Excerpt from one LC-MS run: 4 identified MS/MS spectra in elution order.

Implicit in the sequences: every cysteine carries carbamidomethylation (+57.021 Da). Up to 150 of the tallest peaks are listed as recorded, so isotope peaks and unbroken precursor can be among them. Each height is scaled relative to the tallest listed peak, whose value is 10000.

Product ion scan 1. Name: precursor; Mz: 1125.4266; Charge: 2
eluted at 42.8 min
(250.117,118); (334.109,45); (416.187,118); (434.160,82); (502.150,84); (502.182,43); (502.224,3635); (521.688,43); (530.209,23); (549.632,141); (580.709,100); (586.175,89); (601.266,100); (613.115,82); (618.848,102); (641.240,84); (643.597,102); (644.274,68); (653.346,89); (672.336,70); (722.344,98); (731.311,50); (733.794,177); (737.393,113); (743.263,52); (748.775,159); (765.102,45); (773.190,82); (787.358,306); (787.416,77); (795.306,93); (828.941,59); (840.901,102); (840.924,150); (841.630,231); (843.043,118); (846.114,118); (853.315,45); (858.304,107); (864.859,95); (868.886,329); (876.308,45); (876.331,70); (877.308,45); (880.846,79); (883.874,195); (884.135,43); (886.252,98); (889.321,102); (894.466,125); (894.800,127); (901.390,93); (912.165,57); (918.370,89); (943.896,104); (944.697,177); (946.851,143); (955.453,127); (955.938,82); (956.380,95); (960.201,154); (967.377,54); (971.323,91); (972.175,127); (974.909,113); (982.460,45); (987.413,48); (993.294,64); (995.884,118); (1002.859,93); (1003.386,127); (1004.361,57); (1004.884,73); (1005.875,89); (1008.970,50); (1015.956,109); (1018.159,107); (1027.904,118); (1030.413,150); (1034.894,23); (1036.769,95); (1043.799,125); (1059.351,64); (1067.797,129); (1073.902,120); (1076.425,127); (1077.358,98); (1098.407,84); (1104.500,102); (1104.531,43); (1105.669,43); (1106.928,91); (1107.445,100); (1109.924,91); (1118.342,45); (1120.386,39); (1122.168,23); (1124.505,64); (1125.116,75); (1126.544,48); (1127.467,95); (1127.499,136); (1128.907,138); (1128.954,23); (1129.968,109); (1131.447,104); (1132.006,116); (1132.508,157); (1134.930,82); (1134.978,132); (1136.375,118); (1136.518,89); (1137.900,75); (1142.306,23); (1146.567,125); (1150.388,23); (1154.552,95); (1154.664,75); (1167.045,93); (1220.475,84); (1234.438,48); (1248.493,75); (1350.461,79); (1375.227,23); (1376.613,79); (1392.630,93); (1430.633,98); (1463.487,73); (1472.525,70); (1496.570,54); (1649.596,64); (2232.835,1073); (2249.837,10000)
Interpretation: DELGDACDQDDDNDGIPDDR [90%]
Modified residues: only the fixed ones | Protein match: Thrombospondin-1 (LOC106587655, A0A1S3PVL7) | Observed mass: 2248.839 Da | Residues the ladder does not order: D1-E2, G4-D5, C7-D8, G15-I16, P17-R20
Peak assignments: 502.224: y4 | 530.209: b5 | 672.336: y6 | 743.263: b7-H2O | 787.358: y7 | 858.304: b8-H2O | 876.308: b8 | 877.308: b8 13C | 901.390: y8 | 946.851: y17++ | 1003.386: y18++ | 1004.361: b9 | 1131.447: y10 | 1463.487: b13 | 1472.525: y13-NH3 | 1649.596: y14 | 2249.837: prec

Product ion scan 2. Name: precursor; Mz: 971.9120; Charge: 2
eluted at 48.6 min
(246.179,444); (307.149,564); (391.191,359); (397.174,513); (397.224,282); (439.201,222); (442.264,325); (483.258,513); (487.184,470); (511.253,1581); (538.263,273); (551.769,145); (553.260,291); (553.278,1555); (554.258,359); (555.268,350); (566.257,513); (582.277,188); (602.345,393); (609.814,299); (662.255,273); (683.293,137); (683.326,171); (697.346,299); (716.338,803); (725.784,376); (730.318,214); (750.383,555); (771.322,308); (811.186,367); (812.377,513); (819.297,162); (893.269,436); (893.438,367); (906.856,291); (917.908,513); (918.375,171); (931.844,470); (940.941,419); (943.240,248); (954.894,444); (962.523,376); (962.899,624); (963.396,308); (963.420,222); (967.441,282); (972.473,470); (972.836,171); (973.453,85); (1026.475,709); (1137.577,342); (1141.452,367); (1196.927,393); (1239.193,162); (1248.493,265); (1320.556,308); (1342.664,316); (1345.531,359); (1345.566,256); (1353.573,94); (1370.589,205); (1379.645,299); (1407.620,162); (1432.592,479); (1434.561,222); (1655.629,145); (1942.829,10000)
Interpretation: GPQDISVDVDM(ox)SEYSER [90%]
Modified residues: oxidation on M11 | Observed mass: 1941.809 Da | Residues the ladder does not order: G1-I5, V9-D10, M11-S12, S15-R17
Peak assignments: 391.191: y3 | 483.258: a5 | 511.253: b5 | 554.258: y4 | 683.293: y5 | 697.346: b7 | 812.377: b8 | 893.438: b9-H2O | 963.420: prec-NH3++ | 1026.475: b10 | 1345.566: y11 | 1432.592: y12 | 1942.829: prec

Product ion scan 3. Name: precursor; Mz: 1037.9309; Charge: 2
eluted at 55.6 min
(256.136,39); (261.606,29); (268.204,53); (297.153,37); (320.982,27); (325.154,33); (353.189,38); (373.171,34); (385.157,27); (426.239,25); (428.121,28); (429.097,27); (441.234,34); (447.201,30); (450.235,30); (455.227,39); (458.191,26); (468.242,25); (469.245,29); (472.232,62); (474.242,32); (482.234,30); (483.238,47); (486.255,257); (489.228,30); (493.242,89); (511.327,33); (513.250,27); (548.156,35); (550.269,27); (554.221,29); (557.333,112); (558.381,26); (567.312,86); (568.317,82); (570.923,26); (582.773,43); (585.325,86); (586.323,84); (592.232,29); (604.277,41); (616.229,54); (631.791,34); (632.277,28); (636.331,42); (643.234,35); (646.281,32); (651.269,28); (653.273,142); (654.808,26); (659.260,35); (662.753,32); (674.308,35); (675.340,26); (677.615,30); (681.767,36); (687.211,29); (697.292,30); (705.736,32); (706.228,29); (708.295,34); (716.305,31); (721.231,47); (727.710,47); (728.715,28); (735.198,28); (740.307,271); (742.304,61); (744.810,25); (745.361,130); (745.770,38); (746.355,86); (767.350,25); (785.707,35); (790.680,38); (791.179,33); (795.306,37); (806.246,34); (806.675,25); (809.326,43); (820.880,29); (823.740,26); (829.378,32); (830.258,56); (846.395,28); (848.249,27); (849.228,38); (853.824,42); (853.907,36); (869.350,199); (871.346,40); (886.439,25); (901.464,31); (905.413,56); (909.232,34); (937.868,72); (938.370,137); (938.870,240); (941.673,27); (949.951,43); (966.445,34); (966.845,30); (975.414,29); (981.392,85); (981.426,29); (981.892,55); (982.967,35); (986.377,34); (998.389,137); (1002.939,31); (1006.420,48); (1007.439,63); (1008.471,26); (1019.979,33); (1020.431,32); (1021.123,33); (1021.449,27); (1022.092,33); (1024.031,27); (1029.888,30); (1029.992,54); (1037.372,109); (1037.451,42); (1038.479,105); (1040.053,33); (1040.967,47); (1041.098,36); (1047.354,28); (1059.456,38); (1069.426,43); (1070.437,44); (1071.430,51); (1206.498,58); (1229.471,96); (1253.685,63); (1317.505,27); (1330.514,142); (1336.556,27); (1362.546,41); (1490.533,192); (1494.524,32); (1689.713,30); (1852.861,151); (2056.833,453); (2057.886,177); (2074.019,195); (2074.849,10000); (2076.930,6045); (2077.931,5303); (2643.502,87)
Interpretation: LSLGDVCTCAEESCSMQK [90%]
Modified residues: only the fixed ones | Observed mass: 2073.847 Da | Residues the ladder does not order: L3-D5, S15-K18
Peak assignments: 468.242: b5-H2O | 486.255: b5 | 493.242: y4 | 557.333: a6 | 567.312: b6-H2O | 585.325: b6 | 653.273: y5 | 740.307: y6 | 745.361: b7 | 745.770: y12++ | 795.306: y13++ | 846.395: b8 | 869.350: y7 | 937.868: y16++ | 938.370: y16++ 13C | 938.870: y16++ 13C2 | 981.392: y17++ | 981.892: y17++ 13C | 998.389: y8 | 1006.420: b9 | 1059.456: b10-H2O | 1069.426: y9 | 1070.437: y9 13C | 1206.498: b11 | 1229.471: y10 | 1330.514: y11 | 1490.533: y12 | 2074.849: prec

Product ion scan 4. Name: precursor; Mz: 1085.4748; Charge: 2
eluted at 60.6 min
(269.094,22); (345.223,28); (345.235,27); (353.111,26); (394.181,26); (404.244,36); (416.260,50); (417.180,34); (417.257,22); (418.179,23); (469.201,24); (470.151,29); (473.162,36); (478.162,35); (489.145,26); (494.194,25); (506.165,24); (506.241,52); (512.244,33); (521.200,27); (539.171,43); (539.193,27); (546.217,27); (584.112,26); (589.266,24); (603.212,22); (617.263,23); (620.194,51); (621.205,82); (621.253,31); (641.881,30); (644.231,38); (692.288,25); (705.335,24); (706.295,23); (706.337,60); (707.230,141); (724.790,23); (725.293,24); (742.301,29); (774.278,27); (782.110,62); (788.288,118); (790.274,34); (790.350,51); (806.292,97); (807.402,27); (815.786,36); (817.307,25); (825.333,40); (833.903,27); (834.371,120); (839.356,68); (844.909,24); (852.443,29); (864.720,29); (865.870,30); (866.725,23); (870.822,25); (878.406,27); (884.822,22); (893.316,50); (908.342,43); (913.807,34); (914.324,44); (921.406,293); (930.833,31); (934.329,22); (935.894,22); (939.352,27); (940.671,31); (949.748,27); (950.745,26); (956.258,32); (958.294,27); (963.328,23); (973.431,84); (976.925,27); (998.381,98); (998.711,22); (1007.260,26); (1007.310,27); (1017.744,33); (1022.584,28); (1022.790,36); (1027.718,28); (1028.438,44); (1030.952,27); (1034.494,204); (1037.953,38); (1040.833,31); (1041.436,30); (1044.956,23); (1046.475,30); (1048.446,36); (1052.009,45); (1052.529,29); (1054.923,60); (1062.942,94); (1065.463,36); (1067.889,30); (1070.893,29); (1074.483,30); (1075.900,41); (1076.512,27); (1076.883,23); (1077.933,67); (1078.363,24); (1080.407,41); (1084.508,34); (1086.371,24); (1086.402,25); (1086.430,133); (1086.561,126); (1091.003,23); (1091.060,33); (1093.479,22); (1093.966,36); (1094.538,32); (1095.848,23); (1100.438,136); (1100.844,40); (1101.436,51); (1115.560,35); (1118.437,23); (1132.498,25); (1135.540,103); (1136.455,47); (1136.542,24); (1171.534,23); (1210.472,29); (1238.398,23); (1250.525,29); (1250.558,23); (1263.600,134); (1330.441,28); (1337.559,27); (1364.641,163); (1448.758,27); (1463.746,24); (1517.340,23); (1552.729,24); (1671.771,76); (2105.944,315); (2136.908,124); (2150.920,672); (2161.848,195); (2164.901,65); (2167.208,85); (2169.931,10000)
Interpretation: M(ox)GDDANSVTQTLSECEAGLR [90%]
Modified residues: oxidation on M1 | Protein match: Complement component C7 (CO7, B5X0R1) | Observed mass: 2168.935 Da | Residues the ladder does not order: M1-N6, C15-E16, G18-R20
Peak assignments: 345.223: y3 | 416.260: y4 | 620.194: b6 | 705.335: y6 | 707.230: b7 | 742.301: b8-CH4SO | 788.288: b8-H2O | 806.292: b8 | 834.371: y7 | 921.406: y8 | 1034.494: y9 | 1118.437: b11-H2O | 1135.540: y10 | 1136.455: b11 | 1136.542: y10 13C | 1263.600: y11 | 1364.641: y12 | 2169.931: prec

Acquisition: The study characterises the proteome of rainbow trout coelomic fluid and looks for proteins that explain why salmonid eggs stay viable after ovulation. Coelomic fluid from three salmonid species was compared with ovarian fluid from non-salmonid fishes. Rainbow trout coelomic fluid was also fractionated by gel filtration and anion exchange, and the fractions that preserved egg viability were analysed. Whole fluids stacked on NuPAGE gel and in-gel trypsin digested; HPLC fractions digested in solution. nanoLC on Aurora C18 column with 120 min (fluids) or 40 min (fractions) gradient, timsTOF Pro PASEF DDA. Protease for the digest: trypsin. Instrument of acquisition: timsTOF Pro.